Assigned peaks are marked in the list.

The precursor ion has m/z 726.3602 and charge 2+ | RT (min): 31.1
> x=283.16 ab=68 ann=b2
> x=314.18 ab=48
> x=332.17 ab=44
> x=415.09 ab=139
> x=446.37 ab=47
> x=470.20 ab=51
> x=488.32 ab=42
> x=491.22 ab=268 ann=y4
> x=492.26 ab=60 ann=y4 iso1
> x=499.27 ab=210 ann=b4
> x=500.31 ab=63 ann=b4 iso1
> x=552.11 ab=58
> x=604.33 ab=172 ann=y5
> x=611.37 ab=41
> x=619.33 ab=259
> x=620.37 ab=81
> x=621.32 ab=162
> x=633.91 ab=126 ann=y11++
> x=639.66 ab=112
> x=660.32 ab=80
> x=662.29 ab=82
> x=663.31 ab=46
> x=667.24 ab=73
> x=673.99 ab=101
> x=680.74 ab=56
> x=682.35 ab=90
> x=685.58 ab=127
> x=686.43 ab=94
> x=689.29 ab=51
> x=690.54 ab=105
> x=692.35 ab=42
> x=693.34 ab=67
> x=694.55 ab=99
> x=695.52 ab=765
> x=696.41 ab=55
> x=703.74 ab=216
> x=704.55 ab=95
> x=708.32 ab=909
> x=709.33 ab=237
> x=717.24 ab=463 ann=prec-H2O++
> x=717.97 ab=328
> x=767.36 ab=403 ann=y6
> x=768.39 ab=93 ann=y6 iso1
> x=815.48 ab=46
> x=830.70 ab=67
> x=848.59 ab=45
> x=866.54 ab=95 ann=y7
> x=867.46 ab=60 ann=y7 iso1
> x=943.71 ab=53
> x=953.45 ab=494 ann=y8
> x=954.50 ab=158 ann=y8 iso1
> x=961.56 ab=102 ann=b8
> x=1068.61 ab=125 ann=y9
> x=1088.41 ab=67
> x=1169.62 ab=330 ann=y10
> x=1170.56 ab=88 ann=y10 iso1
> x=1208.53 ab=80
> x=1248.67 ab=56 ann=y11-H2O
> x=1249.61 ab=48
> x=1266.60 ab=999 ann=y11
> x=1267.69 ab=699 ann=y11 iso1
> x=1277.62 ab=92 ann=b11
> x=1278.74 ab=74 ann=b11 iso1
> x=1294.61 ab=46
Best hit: (+57.02)-KPTDSVYISNDR (confidence 0.80); else K(+57.02)PTDSVYISNDR (confidence 0.10)
The fragments leave the site open.
Source protein: 5-deoxy-glucuronate isomerase (iolB, P42413)
Location: 86-97
Measured neutral mass: 1450.706 Da

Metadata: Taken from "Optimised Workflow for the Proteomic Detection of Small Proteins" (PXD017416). Sample organism: Bacillus subtilis subsp. subtilis str. 168. Recorded for this sample: strain: 168 trp+; material: cells; extract: trypsin digest; method: LTQ Orbitrap Elite, CID. The proteins had been digested by trypsin. The method of fragmentation was CID. Low-resolution MS/MS; allow 0.5 m/z on fragment masses.